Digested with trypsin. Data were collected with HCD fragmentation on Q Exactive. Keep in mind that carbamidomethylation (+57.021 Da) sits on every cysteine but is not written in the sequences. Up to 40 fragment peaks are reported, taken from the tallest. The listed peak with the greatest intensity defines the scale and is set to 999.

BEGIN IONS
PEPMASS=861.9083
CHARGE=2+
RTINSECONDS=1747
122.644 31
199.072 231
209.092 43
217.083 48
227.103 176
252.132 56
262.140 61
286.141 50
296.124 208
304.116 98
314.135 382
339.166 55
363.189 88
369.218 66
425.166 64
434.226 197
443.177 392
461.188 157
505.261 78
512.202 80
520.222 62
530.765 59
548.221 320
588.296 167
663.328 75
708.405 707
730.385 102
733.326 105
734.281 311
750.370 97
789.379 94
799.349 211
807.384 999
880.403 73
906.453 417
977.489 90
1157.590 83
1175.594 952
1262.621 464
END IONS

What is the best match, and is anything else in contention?
1. [Acetyl]-TTSESPTAVGSGTAATDK - confident

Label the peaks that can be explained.
ion	m/z
int. SE-H2O	199.072
int. SE	217.083
b2-H2O	227.103
y2	262.140
int. SPT	286.141
int. SES	304.116
b3-H2O	314.135
y3	363.189
y4	434.226
b4-H2O	443.177
b4	461.188
y5	505.261
a5	520.222
y12-H2O 2+	530.765
b5	548.221
y13 2+	588.296
y7	663.328
y8	750.370
y9-H2O	789.379
b8-H2O	799.349
y9	807.384
y10	906.453
y11	977.489
y13-H2O	1157.590
y13	1175.594
y14	1262.621

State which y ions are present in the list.
y2, y3, y4, y5, y7, y8, y9, y10, y11, y13 and y14.